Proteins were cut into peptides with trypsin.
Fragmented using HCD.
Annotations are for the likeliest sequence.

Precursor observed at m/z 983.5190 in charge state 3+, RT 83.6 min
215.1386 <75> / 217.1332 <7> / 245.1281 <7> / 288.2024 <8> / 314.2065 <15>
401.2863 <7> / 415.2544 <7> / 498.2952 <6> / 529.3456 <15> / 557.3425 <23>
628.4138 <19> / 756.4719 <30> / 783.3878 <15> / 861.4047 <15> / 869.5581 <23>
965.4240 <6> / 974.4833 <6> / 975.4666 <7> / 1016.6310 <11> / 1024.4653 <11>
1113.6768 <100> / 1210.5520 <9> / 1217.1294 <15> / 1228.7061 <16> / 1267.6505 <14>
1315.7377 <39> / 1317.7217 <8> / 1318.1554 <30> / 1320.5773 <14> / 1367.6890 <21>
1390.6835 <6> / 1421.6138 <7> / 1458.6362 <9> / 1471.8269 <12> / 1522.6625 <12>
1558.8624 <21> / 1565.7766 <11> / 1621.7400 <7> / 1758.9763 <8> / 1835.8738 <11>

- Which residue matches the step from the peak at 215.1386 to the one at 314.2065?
  The difference is 99.0679, which corresponds to valine (V), residue mass 99.0684.

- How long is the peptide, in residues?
  Residue count: 27.

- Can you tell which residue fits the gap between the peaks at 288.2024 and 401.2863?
  Gap: 113.0839 | Match: leucine or isoleucine (L/I) | Residue mass: 113.0841

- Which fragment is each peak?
  288.2024: y2; 401.2863: y3; 529.3456: y4; 628.4138: y5; 756.4719: y6; 869.5581: y7; 1016.6310: y8; 1113.6768: y9; 557.3425: y9(2+); 1228.7061: y10; 1315.7377: y11; 1471.8269: y13; 1558.8624: y14; 1758.9763: y16; 1217.1294: y22(2+); 1267.6505: y23(2+); 215.1386: b2; 314.2065: b3; 415.2544: b4; 1390.6835: b13; 1835.8738: b18; 498.2952: b5-18; 217.1332: int(PF-28); 245.1281: int(PF)

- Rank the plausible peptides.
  {"TLVTTGYSTEHSISGVSDPFLQVQILR": "high, 99%"}

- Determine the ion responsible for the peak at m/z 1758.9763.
  That's y16 at m/z 1758.9763, in other words the last 16 residues (SISGVSDPFLQVQILR), charge 1+.

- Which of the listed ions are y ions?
  y2, y3, y4, y5, y6, y7, y8, y9, y10, y11, y13, y14, y16, y22 and y23.

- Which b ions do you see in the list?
  b2, b3, b4, b13 and b18.

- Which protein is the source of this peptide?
  AP-1 complex subunit gamma-like 2 (Ap1g2, O88512), residues 226 to 252.